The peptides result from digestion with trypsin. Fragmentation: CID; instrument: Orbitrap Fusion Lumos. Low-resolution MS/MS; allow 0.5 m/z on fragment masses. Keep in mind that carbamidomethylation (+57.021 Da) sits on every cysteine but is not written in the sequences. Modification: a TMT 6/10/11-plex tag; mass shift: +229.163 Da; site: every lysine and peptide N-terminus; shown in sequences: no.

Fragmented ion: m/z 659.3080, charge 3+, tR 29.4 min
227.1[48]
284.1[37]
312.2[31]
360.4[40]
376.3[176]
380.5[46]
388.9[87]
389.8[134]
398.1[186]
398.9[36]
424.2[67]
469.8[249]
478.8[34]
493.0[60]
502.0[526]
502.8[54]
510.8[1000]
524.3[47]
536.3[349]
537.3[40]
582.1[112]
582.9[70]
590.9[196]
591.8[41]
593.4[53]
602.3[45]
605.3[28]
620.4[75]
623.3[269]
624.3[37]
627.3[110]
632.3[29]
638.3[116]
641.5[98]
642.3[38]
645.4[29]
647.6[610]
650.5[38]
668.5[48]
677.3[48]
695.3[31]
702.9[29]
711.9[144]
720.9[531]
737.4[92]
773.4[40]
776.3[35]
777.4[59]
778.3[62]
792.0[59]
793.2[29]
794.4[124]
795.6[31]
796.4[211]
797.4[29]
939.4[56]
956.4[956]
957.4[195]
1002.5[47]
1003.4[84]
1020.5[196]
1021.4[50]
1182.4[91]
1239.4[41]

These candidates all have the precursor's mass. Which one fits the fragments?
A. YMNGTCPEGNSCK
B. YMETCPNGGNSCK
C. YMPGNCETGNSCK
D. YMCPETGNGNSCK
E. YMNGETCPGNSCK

A (YMNGTCPEGNSCK).

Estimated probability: 0.99
Peak identities: y(1) (376.3) | y(2) (536.3) | y(3) (623.3) | y(3)^2 (312.2) | y(4) (737.4) | y(5) (794.4) | y(7) (1020.5) | y(7)^2 (510.8) | y(8)^2 (590.9) | y(9)^2 (641.5) | b(2) (524.3) | b(3) (638.3) | b(4) (695.3) | b(5) (796.4) | b(6) (956.4) | b(6)^2 (478.8) | b(8) (1182.4) | b(9) (1239.4) | b(11)^2 (720.9) | y(3)-H2O (605.3) | y(5)-H2O (776.3) | y(5)-NH3 (777.4) | y(7)-H2O (1002.5) | y(7)-NH3 (1003.4) | b(5)-H2O (778.3) | b(6)-NH3 (939.4) | b(6)-H2O^2 (469.8) | b(11)-H2O^2 (711.9) | y(2) M+1 (537.3) | y(3) M+1 (624.3) | y(5) M+1 (795.6) | b(5) M+1 (797.4) | b(6) M+1 (957.4) | y(7) M+1 (1021.4)